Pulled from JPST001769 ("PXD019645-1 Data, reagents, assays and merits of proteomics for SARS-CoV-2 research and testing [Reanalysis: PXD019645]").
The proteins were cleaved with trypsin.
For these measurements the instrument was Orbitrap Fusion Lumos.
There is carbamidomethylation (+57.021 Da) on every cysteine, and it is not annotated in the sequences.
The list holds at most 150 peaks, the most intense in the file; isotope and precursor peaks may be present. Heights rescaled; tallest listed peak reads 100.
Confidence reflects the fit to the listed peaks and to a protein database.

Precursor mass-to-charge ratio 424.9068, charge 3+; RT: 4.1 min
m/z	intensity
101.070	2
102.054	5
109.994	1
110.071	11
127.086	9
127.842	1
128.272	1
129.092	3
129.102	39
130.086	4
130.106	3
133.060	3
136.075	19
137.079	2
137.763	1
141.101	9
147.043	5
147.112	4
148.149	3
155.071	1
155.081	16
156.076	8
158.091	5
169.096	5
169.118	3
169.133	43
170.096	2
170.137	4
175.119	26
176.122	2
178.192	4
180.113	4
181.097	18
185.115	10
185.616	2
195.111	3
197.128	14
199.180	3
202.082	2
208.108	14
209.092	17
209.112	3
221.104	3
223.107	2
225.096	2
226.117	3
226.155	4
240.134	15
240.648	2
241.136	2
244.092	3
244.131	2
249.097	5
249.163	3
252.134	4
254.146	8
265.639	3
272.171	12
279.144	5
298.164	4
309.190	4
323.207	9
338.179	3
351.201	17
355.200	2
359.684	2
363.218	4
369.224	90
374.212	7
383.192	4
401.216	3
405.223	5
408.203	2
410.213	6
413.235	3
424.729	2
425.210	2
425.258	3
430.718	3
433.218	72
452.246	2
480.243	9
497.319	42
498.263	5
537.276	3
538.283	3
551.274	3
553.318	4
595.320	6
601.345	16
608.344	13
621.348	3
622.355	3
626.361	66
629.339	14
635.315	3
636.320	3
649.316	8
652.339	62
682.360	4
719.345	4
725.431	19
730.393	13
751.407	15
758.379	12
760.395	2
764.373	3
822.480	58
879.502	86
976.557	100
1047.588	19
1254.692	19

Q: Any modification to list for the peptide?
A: No, there is none to report.

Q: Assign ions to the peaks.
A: 976.557 y(9), 369.224 y(3), 879.502 y(8), 433.218 b(5)-18, 626.361 y(5), 822.480 y(7), 169.133 internal-PV-28, 497.319 y(4), 175.119 y(1), 1047.588 y(10), 725.431 y(6), 209.092 b(2)-17, 351.201 internal-PGPV, 155.081 internal-PG, 629.339 b(7)-18, 208.108 b(2)-18, 197.128 internal-PV, 608.344 y(5)-18, 758.379 b(8)-18, 272.171 y(2), 185.115 y(3)(2+), 480.243 internal-PGPVE, 323.207 internal-KPP, 127.086 internal-PG-28, 141.101 internal-PA-28, 102.054 imm E, 169.096 internal-PA, 279.144 b(3)-18, 158.091 y(1)-17, 252.134 internal-PGP, 383.192 internal-GPVE, 226.155 internal-KP, 170.137 internal-PV-28 M+1, 363.218 y(6)(2+), 209.112 b(2)-18 M+1, 249.163 y(4)(2+), 226.117 b(2), 195.111 internal-PP, 452.246 internal-EKPP, 185.616 y(3)(2+) M+1, 101.070 a(1), 240.648 y(4)-17(2+), 176.122 y(1) M+1

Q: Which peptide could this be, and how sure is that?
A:
#1 QPAPGPVEKPPR, 99%

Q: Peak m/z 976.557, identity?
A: m/z 976.557, ion y(9), the last 9 residues (PGPVEKPPR), charge 1+.

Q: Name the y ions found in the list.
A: y1, y2, y3, y4, y5, y6, y7, y8, y9 and y10.

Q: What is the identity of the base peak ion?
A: The peak at m/z 976.557 is y(9): the last 9 residues (PGPVEKPPR), charge 1+.